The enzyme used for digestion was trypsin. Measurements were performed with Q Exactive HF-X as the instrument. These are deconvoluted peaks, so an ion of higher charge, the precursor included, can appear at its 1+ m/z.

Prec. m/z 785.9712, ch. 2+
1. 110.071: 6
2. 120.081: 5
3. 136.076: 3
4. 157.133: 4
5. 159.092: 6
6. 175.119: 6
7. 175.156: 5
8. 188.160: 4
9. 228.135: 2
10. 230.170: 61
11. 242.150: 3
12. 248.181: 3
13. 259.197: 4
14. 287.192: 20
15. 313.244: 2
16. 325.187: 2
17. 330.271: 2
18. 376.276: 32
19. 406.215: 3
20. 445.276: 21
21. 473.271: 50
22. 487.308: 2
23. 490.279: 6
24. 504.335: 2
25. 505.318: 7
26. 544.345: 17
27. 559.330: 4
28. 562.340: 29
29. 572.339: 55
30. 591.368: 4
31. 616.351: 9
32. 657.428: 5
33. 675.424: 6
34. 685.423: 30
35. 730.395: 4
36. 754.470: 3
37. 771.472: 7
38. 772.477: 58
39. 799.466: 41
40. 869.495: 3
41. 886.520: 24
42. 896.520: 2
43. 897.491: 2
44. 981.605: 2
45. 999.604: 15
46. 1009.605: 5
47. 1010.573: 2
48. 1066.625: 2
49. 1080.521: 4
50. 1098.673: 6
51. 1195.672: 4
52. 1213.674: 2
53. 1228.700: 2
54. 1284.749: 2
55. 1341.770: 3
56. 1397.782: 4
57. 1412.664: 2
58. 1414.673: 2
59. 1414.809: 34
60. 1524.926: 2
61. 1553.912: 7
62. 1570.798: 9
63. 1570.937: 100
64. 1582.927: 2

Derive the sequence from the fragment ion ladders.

With a charge of 2+, the precursor at m/z 785.9712 amounts to 1569.928 Da as a neutral molecule.

Stepping through the y ions from the C-terminus, beginning from water plus a proton (19.018):
y1 376.276: +357.258 = K(+229.16)
y2 505.318: +129.042 = E
y3 562.340: +57.022 = G
y4 675.424: +113.084 = L/I
y5 772.477: +97.053 = P
y6 886.520: +114.043 = N
y7 999.604: +113.084 = L/I
y8 1098.673: +99.069 = V
y9 1284.749: +186.076 = W
Gap between the last y ion and the whole peptide (MH+): 286.19 = G with the terminal +229.16

The b series is read from the N-terminus and starts from a proton (1.007):
b1 287.192: +286.185 = G with the terminal +229.16
b2 473.271: +186.079 = W
b3 572.339: +99.068 = V
b4 685.423: +113.084 = L/I
b5 799.466: +114.043 = N
b6 896.520: +97.054 = P
b7 1009.605: +113.085 = L/I
b8 1066.625: +57.020 = G
b9 1195.672: +129.047 = E
What remains between the final b ion and the whole peptide (MH+, less water)? 357.25 = K(+229.16)

We match the spectrum to (+229.16)-GWVINPLGEK(+229.16), calculated mass 1569.928 Da. Caveat: nothing in these steps tells L from I.

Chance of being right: 99%
Peak annotations: 159.09 (imm. W); 228.14 (internal-IN); 230.17 (intact tag); 259.20 (a1); 287.19 (b1); 325.19 (internal-INP); 376.28 (y1); 445.28 (a2); 473.27 (b2); 487.31 (y2-18); 505.32 (y2); 544.35 (a3); 562.34 (y3); 572.34 (b3); 657.43 (a4); 675.42 (y4); 685.42 (b4); 754.47 (y5-18); 771.47 (a5); 772.48 (y5); 799.47 (b5); 869.50 (y6-17); 886.52 (y6); 896.52 (b6); 981.61 (a7); 999.60 (y7); 1009.61 (b7); 1066.63 (b8); 1098.67 (y8); 1195.67 (b9); 1284.75 (y9); 1570.94 (prec)